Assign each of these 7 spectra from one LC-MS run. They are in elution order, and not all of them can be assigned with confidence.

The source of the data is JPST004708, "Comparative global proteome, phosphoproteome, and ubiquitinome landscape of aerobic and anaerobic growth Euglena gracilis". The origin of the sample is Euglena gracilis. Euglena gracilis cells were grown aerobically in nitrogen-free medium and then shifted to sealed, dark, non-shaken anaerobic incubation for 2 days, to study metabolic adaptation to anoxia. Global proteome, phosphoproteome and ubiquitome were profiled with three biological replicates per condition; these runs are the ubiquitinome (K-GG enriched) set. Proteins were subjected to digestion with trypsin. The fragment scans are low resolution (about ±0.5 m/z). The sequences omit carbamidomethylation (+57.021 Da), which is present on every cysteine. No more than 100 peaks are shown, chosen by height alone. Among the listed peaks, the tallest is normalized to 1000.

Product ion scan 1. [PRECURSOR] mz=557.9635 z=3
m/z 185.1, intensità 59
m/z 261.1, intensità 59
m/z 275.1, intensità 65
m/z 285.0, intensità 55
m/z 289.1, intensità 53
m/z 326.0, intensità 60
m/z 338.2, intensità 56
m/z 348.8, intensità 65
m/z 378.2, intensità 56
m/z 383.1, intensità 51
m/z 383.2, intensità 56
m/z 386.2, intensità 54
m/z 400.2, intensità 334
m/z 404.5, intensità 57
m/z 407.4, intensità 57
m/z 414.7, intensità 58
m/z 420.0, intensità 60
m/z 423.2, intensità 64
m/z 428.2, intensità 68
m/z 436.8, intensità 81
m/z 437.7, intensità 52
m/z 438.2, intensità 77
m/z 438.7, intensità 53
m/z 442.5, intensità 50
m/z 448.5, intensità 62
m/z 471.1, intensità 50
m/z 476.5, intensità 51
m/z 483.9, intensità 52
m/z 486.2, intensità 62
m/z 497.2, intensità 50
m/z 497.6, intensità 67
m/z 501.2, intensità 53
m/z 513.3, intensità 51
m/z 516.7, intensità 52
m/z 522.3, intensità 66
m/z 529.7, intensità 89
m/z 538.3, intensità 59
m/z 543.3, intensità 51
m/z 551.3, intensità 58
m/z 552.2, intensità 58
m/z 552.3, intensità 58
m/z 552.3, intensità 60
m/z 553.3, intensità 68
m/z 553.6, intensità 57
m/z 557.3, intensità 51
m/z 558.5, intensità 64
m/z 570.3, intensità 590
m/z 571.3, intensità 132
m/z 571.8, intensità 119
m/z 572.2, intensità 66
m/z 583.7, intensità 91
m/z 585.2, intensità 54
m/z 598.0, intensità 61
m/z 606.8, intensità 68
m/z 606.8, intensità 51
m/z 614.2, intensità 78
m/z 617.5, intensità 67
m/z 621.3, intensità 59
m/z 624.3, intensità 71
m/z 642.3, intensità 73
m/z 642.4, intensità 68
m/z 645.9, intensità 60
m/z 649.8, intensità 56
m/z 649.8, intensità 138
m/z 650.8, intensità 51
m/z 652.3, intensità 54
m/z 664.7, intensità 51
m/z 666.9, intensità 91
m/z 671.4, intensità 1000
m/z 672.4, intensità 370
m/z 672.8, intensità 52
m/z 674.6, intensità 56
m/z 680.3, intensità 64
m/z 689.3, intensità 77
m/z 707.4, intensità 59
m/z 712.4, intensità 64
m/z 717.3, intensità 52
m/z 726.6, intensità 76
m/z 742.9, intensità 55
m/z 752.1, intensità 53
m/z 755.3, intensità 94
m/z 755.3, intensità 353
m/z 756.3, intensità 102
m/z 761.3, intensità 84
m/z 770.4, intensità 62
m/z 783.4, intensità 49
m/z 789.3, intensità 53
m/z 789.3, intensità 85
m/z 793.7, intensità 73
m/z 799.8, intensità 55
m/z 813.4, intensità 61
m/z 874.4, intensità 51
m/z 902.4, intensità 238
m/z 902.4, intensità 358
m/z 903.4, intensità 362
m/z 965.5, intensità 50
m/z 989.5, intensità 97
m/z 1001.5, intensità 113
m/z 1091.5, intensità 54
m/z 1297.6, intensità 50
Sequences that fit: {"IERDPSGFVTGIPQR": "fairly high"}
Fragment matches: 378.2 b7++; 383.2 y3-NH3; 400.2 y3; 497.2 b4-NH3; 501.2 b9++; 513.3 y4; 553.3 y5-NH3; 570.3 y5; 571.3 y5 iso1; 671.4 y6; 672.4 y6 iso1; 680.3 b6-H2O; 755.3 b7; 756.3 b7 iso1; 770.4 y7; 902.4 b8; 1001.5 b9

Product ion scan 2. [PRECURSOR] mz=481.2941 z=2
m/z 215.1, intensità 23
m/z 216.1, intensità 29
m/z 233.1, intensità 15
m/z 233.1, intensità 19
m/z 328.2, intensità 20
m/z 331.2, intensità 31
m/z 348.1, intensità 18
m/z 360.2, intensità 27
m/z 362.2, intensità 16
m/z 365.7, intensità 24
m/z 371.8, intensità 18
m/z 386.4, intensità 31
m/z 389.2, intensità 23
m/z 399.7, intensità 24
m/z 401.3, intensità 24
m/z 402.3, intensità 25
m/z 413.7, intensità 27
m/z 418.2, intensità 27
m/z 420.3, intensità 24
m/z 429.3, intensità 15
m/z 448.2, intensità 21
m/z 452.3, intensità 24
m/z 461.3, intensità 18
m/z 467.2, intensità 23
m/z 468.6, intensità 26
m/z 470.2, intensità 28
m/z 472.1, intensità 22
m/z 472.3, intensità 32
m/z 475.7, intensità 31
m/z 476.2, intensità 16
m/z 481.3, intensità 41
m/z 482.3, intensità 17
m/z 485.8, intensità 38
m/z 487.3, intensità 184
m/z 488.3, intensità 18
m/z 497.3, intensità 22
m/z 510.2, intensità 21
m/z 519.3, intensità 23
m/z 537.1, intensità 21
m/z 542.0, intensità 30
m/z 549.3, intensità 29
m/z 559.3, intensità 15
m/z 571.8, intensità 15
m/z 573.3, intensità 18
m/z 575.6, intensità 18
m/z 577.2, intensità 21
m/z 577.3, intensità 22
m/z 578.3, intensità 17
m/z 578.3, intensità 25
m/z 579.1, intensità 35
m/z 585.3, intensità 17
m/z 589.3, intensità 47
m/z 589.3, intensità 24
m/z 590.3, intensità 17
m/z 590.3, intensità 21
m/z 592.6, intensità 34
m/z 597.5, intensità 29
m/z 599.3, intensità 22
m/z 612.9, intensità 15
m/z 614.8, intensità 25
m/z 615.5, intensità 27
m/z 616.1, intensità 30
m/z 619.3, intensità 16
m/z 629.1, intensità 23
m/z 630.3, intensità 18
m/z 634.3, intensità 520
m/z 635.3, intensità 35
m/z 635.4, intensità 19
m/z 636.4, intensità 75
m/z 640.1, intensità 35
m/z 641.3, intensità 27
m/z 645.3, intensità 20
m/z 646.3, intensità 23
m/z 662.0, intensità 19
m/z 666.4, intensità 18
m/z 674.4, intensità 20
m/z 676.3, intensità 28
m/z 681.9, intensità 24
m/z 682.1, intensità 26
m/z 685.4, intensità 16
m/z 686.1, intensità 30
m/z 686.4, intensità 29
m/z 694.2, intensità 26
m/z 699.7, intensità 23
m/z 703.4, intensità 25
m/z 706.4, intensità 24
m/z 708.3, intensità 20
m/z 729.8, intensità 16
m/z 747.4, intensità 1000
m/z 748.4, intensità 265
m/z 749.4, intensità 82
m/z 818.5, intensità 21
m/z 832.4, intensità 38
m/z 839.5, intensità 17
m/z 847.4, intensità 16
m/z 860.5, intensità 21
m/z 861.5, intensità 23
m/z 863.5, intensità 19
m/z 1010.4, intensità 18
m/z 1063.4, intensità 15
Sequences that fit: {"TILFQIAR": "fairly high"}
Fragment matches: 215.1 b2; 328.2 b3; 470.2 y4-NH3; 487.3 y4; 488.3 y4 iso1; 634.3 y5; 635.3 y5 iso1; 747.4 y6; 748.4 y6 iso1; 860.5 y7

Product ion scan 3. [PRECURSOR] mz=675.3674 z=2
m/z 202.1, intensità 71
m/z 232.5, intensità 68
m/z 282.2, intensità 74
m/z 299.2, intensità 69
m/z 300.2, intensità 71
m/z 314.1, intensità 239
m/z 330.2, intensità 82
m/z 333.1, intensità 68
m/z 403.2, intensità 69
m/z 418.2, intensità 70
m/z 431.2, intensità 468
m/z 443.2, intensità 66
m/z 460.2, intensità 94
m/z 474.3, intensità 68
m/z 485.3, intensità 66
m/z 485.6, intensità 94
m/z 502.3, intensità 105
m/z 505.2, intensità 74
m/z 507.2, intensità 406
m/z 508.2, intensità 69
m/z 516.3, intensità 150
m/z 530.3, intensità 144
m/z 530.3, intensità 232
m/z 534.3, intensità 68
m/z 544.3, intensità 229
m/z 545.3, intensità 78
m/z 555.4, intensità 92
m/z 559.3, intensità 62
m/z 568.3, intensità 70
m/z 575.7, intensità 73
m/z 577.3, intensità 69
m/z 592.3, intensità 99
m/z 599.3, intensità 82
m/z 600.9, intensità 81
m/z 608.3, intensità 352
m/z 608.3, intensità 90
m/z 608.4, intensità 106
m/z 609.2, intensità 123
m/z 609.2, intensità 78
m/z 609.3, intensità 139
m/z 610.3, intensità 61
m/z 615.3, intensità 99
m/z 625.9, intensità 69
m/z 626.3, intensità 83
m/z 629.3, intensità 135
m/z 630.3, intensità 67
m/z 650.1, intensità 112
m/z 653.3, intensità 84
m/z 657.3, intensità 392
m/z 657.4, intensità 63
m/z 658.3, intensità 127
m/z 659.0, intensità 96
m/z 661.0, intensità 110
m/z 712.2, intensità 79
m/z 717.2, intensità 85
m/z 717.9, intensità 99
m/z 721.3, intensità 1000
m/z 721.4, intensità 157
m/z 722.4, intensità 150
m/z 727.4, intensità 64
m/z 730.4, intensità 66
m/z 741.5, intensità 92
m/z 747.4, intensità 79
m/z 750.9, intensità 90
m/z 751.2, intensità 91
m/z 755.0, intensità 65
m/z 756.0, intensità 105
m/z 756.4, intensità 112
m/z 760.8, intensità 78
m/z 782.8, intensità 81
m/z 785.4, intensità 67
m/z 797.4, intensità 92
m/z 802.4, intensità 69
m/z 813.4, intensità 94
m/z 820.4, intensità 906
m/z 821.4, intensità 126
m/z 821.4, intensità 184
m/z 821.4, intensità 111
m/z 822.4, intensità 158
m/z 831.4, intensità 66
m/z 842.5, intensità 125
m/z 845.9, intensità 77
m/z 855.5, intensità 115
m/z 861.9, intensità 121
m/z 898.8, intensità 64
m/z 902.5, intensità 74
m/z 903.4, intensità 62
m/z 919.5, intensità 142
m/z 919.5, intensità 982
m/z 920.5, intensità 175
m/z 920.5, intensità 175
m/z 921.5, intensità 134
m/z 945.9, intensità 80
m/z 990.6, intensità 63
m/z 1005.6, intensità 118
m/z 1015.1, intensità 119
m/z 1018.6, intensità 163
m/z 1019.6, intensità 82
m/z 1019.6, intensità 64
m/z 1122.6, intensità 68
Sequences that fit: {"LSMVVVLTAM[Oxidation]NR": "high"}
Fragment matches: 314.1 b3-H2O; 403.2 a4; 418.2 y3-H2O; 431.2 b4; 460.2 y8++; 502.3 a5; 507.2 y4; 508.2 y4 iso1; 530.3 b5; 608.3 y5; 629.3 b6; 630.3 b6 iso1; 721.3 y6; 802.4 y7-H2O; 820.4 y7; 821.4 y7 iso1; 902.5 y8-NH3; 919.5 y8; 920.5 y8 iso1; 1018.6 y9; 1019.6 y9 iso1

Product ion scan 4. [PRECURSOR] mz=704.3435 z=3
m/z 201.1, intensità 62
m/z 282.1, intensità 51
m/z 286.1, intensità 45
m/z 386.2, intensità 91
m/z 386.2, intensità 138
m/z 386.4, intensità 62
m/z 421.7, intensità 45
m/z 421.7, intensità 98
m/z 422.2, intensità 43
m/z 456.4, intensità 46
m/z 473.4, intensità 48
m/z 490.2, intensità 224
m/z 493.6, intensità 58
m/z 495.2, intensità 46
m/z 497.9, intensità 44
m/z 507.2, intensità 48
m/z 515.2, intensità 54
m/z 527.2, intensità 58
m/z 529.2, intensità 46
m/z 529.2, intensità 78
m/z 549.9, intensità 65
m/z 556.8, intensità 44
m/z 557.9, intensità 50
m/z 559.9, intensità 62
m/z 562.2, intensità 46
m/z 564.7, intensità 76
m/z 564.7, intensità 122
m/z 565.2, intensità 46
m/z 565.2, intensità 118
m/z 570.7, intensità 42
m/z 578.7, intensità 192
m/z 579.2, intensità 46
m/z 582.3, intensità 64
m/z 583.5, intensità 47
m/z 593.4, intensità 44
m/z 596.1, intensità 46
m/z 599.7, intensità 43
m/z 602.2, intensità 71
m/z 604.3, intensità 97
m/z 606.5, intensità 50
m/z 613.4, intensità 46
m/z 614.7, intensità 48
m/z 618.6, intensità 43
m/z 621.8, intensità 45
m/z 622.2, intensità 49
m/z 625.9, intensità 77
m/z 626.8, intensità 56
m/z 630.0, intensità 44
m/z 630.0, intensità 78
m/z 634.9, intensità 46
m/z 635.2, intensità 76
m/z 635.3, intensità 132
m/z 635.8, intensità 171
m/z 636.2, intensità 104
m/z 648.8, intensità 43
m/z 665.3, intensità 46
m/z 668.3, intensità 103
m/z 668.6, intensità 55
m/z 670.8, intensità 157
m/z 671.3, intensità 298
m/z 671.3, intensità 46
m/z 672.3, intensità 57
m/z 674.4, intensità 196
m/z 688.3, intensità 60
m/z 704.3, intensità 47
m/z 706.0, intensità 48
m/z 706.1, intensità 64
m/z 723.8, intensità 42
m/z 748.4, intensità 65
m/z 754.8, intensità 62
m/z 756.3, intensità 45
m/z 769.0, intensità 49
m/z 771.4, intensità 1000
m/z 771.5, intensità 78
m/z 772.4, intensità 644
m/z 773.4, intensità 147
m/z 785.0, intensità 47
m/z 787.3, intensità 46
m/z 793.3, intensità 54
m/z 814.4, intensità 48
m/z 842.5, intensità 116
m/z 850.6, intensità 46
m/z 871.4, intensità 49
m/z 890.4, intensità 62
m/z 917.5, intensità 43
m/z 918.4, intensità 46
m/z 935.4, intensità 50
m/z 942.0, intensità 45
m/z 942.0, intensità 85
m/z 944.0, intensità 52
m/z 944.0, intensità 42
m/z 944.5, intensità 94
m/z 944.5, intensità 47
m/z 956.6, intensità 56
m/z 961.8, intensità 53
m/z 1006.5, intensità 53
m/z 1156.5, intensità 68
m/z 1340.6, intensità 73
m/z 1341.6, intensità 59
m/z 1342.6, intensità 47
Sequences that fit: {"ACDGEGSHGSVVLAPALPAFR": "fairly high"}
Fragment matches: 386.2 y7++ or b4-H2O; 421.7 y8++; 490.2 y4; 515.2 b5-H2O; 529.2 b11++; 578.7 b12++; 635.8 b13++; 671.3 b14++; 674.4 y6; 754.8 b16++; 771.4 y7; 814.4 b8; 842.5 y8; 871.4 b9; 1156.5 b12; 1340.6 b14; 1341.6 b14 iso1

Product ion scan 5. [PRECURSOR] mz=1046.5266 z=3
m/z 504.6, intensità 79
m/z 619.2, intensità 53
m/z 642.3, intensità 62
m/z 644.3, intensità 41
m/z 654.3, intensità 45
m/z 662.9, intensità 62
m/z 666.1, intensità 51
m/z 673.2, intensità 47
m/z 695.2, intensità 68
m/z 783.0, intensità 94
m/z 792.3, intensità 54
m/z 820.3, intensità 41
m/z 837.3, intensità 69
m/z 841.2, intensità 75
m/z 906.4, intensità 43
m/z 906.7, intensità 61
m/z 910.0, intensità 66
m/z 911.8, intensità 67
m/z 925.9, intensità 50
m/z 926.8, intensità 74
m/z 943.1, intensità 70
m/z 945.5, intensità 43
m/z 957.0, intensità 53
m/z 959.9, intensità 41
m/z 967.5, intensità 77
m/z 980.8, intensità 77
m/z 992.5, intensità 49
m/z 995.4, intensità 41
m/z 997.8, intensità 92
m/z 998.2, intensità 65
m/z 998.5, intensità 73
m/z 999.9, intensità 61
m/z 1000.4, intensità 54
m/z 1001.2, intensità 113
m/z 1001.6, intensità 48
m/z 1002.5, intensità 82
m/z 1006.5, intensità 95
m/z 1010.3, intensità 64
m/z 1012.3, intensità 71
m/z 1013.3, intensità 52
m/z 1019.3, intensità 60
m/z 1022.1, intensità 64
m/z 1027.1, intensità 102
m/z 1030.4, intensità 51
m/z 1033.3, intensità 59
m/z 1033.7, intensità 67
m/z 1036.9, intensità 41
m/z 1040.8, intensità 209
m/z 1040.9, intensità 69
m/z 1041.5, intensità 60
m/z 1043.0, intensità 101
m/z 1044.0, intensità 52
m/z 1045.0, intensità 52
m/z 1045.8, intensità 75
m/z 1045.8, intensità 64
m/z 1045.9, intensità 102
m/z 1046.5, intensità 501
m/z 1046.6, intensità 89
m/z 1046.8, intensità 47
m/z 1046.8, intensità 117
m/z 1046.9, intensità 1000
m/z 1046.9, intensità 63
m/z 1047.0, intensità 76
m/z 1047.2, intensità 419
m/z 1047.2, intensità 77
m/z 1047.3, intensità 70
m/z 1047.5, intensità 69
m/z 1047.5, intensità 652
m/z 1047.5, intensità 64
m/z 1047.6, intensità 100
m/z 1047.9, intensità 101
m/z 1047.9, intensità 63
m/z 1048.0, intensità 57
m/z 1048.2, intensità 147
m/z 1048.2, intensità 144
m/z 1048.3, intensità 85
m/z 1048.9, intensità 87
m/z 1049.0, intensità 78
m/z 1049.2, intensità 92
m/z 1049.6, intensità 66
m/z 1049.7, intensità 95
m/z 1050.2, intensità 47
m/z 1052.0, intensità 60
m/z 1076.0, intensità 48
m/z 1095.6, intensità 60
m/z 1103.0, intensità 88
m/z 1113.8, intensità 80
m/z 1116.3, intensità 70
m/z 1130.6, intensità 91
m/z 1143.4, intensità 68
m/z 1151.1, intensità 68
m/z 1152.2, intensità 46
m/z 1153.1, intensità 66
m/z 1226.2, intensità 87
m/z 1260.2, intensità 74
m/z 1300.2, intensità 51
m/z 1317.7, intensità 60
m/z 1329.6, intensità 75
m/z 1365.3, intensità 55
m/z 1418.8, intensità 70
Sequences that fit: {"SGETEDAFIADLAVGTAAGQIKTGSLSRTDR": "fairly high"}
Fragment matches: 619.2 b6; 837.3 b8; 910.0 y18++; 945.5 y19++; 992.5 y9; 1040.8 prec-H2O+++; 1151.1 y23++; 1260.2 y25++; 1317.7 y26++; 1365.3 b28-H2O++; 1418.8 y13

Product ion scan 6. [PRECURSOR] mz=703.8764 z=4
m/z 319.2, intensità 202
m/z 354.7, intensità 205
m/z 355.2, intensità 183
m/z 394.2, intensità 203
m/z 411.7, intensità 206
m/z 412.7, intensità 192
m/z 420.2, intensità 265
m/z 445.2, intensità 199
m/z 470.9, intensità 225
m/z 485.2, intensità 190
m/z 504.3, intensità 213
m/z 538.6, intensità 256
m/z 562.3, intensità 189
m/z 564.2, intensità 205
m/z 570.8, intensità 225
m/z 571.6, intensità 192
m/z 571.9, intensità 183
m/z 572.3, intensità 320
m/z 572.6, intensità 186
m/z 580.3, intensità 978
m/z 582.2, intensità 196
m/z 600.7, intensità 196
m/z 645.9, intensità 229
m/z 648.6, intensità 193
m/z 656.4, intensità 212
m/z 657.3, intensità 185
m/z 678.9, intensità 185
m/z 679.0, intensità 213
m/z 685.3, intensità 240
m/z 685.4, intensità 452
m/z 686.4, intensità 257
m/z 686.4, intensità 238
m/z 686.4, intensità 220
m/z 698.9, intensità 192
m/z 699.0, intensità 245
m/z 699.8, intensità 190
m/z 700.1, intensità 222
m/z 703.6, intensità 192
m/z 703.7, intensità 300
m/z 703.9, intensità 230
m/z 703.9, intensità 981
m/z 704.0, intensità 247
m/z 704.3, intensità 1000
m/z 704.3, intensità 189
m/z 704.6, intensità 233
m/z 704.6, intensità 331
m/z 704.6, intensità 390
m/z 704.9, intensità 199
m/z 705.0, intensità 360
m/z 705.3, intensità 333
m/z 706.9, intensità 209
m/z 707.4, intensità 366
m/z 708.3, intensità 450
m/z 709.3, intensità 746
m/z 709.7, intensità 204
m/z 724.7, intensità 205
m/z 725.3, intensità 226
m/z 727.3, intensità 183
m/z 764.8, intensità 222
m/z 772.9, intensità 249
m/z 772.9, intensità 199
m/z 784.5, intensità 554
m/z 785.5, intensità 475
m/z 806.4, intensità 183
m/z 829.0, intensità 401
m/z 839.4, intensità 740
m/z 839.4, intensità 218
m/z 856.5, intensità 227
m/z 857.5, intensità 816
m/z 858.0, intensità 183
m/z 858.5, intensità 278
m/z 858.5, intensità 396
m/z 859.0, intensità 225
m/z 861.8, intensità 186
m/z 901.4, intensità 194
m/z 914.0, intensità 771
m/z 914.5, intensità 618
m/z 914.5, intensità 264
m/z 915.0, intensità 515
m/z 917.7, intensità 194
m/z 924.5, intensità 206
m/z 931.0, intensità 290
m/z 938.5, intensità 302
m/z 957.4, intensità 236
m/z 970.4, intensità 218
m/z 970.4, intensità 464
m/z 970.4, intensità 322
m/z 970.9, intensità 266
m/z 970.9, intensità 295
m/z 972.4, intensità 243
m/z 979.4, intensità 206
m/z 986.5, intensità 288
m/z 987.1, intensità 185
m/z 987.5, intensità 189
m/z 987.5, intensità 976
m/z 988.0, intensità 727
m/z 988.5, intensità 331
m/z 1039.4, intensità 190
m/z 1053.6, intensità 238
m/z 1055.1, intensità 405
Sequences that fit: {"VKEVKNGRLAM[Oxidation]LGMLGLFMQGFATGK": "medium", "VKEVKNGRLAMLGM[Oxidation]LGLFMQGFATGK": "very low"}
The fragments leave the site open.
Fragment matches, assuming the first: 572.3 b16+++; 580.3 y6; 707.4 b13++; 708.3 y7; 829.0 b15++; 839.4 y8; 857.5 b16++; 914.0 b17++; 986.5 y9; 987.5 b18++

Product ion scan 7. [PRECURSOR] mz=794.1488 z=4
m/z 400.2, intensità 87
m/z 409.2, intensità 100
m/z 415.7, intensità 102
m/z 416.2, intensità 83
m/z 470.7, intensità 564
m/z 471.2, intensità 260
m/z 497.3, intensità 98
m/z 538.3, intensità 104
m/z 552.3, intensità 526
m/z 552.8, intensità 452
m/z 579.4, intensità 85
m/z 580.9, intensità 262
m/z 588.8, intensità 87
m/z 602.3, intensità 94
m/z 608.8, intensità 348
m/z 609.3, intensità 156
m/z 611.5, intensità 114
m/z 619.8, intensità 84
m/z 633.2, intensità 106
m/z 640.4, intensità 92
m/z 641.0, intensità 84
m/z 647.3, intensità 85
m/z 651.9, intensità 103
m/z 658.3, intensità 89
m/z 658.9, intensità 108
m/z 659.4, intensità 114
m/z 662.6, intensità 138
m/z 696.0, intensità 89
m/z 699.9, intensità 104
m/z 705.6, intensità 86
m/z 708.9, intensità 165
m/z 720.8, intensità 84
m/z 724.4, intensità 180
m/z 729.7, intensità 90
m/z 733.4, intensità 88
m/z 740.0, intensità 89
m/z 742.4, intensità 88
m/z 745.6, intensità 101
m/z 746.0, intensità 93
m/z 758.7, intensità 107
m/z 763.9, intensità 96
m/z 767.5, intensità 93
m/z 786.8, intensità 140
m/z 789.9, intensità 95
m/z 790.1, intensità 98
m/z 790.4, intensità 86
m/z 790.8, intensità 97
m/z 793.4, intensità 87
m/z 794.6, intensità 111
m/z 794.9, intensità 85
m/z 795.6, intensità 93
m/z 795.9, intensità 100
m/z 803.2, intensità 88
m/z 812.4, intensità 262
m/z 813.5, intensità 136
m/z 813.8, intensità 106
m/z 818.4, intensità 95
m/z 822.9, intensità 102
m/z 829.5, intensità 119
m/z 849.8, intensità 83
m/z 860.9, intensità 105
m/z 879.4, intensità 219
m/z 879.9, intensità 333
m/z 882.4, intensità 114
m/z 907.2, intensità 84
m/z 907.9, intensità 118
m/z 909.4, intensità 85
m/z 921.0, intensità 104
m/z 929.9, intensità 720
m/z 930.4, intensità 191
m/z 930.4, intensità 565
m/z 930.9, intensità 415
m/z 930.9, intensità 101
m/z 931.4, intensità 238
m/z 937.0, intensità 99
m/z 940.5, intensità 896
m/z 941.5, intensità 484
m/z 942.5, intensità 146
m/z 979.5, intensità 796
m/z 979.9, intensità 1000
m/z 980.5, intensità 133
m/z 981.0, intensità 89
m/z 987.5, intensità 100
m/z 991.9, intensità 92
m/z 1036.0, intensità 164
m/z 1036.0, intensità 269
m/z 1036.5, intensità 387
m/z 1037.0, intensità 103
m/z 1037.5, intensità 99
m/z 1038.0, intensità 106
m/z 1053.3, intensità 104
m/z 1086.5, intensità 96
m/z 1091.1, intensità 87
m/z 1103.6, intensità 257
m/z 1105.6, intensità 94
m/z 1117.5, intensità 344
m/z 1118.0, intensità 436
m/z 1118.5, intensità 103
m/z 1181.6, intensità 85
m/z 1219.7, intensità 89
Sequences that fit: {"FGPKPITAQYLVTNADYIACHFQEYVK": "high"}
Fragment matches: 409.2 y3; 470.7 b9++; 538.3 y4; 552.3 b10++; 608.8 b11++; 640.4 b6; 708.9 b13++; 812.4 b8; 879.9 y14++; 929.9 y15++; 940.5 b9 or b17++; 979.9 y16++; 1036.5 y17++; 1103.6 b10; 1118.0 y18++; 1181.6 y9 or y19++